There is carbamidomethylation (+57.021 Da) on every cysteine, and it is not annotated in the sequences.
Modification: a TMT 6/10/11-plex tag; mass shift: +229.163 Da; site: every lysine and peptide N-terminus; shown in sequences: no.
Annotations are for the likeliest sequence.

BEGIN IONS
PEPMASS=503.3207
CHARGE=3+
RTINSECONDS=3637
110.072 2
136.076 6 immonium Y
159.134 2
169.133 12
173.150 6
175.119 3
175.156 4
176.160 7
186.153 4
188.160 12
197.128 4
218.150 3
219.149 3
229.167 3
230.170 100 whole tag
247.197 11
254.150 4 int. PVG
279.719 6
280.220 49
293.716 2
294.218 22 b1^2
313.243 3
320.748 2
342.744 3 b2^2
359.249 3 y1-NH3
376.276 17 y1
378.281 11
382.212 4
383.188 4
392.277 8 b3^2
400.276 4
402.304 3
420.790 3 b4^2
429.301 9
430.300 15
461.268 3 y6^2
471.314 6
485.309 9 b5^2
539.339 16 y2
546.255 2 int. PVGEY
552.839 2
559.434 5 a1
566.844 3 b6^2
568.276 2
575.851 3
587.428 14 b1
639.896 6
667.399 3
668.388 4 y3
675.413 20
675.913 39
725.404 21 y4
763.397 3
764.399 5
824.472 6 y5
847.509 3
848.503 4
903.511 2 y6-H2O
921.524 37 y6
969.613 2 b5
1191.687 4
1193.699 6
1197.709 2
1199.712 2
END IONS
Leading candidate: KPVGEYK
How sure: confident
Chemical formula: C62[13C]12H121N12[15N]3O17 | Calculated monoisotopic mass: 1506.9378 Da | Precursor error: +1.6 ppm | Intensity explained: 49% | Measured neutral mass: 1506.940 Da | Order taken from the database: none

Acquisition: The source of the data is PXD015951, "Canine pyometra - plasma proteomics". The origin of the sample is Canis lupus familiaris. Sample details: material: blood plasma. Enzymatic digestion was performed using trypsin. MS instrument: Q Exactive Plus.